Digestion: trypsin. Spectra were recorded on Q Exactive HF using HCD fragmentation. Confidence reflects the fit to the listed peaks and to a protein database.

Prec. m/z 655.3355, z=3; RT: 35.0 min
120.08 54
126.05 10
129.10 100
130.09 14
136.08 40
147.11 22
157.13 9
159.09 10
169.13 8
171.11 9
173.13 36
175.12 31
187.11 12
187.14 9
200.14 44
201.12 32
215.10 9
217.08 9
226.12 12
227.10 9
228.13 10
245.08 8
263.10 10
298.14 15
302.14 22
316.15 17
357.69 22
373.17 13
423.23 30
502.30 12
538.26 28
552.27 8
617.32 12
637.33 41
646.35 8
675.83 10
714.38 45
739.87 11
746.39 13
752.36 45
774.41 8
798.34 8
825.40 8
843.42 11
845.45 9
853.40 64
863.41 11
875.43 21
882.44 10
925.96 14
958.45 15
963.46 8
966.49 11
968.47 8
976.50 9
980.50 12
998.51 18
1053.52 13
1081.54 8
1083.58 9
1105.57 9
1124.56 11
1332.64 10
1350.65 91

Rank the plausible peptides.
#1 ISDVAKPEASLTDVDFTR - 99%

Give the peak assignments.
120.08  F immonium
171.11  int(VA)
173.13  a2
175.12  y1
187.11  int(DV-CO)
200.14  int(AK)
201.12  b2
215.10  int(DV)
217.08  int(TD)
227.10  int(PE)
263.10  int(DF)
298.14  b3-H2O
302.14  int(SDV)
316.15  b3
373.17  int(SDVA)
423.23  y3
538.26  y4
637.33  y5
675.83  y12^2
739.87  y13^2
752.36  y6
853.40  y7
882.44  y16^2
925.96  y17^2
966.49  y8
980.50  b10-H2O
998.51  b10
1053.52  y9
1124.56  y10
1332.64  y12-H2O
1350.65  y12

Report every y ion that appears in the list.
y1, y3, y4, y5, y6, y7, y8, y9, y10, y12, y13, y16 and y17.

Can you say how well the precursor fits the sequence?
The theoretical value, m/z 655.3372, yields a relative error of -2.6 ppm.

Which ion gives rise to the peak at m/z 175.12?
The peak at m/z 175.12 belongs to y1, i.e. the last residue (R), charge 1+.

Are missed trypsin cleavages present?
None were missed.